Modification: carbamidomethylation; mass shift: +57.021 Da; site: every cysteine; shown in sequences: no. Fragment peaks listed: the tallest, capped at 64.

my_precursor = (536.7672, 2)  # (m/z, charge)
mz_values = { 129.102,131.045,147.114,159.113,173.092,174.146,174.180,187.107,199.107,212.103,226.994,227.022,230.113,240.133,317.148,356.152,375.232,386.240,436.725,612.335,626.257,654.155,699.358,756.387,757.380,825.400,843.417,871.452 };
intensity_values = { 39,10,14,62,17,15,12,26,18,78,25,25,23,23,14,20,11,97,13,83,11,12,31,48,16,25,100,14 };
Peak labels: 147.11 -> y1 | 386.24 -> y4 | 612.34 -> y6 | 699.36 -> y7 | 756.39 -> y8 | 843.42 -> y9 | 131.05 -> b1 | 230.11 -> b2 | 317.15 -> b3 | 129.10 -> y1-H2O | 825.40 -> y9-H2O | 212.10 -> b2-H2O | 356.15 -> b4-H2O | 159.11 -> int VS-CO | 187.11 -> int VS | 240.13 -> int PAA
Best match: [+43.0058]-SVSGSPEPAAK [highly likely]
Mods: carbamylation on the N-terminus | Calculated monoisotopic mass: 1071.5197 Da | Matched intensity: 79% | Cleavages seen: 7 of 10 | Precursor neutral mass: 1071.520 Da | Order not fixed by the main ion series: P6-E7, P8-A10

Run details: The sample was sourced from Homo sapiens. The sample: treatment: bait: KAT6A-P300 fusion. The digestion used trypsin. Note that the data were acquired on Orbitrap Exploris 480 with HCD fragmentation.